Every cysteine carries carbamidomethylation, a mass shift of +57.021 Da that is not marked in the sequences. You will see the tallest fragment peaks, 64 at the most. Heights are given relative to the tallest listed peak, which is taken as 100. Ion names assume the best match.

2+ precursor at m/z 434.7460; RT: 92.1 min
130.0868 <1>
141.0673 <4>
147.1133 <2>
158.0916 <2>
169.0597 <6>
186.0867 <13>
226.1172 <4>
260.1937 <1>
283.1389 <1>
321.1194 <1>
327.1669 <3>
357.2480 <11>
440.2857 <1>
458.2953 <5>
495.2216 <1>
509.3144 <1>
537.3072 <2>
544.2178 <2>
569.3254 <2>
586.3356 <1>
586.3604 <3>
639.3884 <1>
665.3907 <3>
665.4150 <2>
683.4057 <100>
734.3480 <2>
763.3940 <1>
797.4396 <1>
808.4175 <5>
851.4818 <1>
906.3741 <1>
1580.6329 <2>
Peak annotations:
683.41 → y_6
186.09 → b_2
357.25 → y_3
169.06 → b_2-NH3
458.30 → y_4
226.12 → internal PQ
327.17 → internal PQT
665.39 → y_6-H2O
569.33 → y_5-NH3
147.11 → y_1
158.09 → a_2
440.29 → y_4-H2O
260.19 → y_2
495.22 → b_5-NH3
283.14 → b_3
130.09 → y_1-NH3
Suggested sequence: ANPQTPLK - firm
Modifications: none | Calculated mass: 867.4814 Da | Precursor error: -4.6 ppm | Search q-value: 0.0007 | Organism: Helicobacter pylori | Residues the ladder does not order: A1-N2

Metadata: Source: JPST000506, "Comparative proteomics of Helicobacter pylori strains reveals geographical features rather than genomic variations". Digestion: trypsin.